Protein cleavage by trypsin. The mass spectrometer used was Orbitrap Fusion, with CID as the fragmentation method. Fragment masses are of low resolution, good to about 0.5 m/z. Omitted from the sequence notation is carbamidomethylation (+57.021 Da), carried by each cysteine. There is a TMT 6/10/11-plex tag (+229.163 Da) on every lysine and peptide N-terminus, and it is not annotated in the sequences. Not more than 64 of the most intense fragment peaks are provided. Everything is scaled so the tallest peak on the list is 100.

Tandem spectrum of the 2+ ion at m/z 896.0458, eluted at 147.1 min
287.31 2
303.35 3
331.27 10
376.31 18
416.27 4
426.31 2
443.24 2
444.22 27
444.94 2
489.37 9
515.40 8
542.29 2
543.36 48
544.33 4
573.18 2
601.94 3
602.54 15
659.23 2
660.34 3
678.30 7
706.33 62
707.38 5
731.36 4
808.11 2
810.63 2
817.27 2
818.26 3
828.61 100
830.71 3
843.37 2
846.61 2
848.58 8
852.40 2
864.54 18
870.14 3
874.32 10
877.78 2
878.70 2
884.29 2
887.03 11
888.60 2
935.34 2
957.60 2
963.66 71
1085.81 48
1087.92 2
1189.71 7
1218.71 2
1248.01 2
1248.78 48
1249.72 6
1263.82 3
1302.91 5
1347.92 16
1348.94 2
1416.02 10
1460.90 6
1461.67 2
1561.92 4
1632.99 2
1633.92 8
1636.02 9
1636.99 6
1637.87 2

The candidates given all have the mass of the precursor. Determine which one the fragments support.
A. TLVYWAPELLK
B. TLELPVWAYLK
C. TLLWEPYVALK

A

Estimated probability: 0.99
Fragment matches: 303.35 -> a1; 331.27 -> b1; 376.31 -> y1; 416.27 -> a2; 426.31 -> b2-18; 444.22 -> b2; 489.37 -> y2; 515.40 -> a3; 543.36 -> b3 or y7^2; 602.54 -> y3; 706.33 -> b4; 707.38 -> b4 isotope; 810.63 -> y5-18; 828.61 -> y5; 864.54 -> a5; 887.03 -> precursor-18^2; 963.66 -> b6; 1085.81 -> y7; 1189.71 -> b8; 1248.78 -> y8; 1249.72 -> y8 isotope; 1302.91 -> b9; 1347.92 -> y9; 1348.94 -> y9 isotope; 1416.02 -> b10; 1460.90 -> y10